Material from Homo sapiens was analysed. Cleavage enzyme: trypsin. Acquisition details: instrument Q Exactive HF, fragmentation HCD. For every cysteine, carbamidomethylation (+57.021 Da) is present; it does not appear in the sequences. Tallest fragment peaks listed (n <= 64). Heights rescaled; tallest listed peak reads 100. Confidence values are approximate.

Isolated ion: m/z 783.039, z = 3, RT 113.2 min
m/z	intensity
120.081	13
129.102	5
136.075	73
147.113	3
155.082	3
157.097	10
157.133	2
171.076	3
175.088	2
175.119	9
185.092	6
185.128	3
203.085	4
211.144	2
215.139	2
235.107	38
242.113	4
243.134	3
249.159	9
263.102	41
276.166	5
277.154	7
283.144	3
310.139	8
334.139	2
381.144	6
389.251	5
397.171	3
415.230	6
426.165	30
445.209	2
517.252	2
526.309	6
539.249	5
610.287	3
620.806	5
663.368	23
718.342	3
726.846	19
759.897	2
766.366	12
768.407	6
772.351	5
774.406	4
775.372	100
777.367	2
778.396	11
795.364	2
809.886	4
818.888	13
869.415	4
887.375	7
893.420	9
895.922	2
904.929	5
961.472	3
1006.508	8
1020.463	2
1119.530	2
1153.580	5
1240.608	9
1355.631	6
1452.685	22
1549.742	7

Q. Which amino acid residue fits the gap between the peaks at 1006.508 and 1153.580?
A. The separation is 147.072, consistent with phenylalanine (F) at residue mass 147.068.

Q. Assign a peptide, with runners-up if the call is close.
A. DFYLATSPPDSFLDDHHLTR [confident, 99%]

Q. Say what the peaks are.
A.
120.081  immonium F
136.075  immonium Y
157.097  SP-CO internal
157.133  LA-CO internal
175.119  y1
185.092  SP internal
185.128  LA internal
215.139  LT internal
235.107  a2
249.159  YL-CO internal
263.102  b2
276.166  y2
277.154  YL internal
310.139  PPD internal
389.251  y3
397.171  SPPD internal
426.165  b3
526.309  y4
539.249  b4
610.287  b5
620.806  y10 2+
663.368  y5
726.846  y12 2+
766.366  y13-H2O 2+
775.372  y13 2+
777.367  prec-NH3 3+
778.396  y6
809.886  y14-H2O 2+
818.888  y14 2+
869.415  y15 2+
893.420  y7
895.922  y16-H2O 2+
904.929  y16 2+
961.472  y17 2+
1006.508  y8
1153.580  y9
1240.608  y10
1355.631  y11
1452.685  y12
1549.742  y13

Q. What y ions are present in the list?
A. y1, y2, y3, y4, y5, y6, y7, y8, y9, y10, y11, y12, y13, y14, y15, y16 and y17.

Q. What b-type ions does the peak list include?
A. b2, b3, b4 and b5.

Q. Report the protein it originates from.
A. 5'-AMP-activated protein kinase catalytic subunit alpha-1 (PRKAA1, Q13131), residues 350 to 369.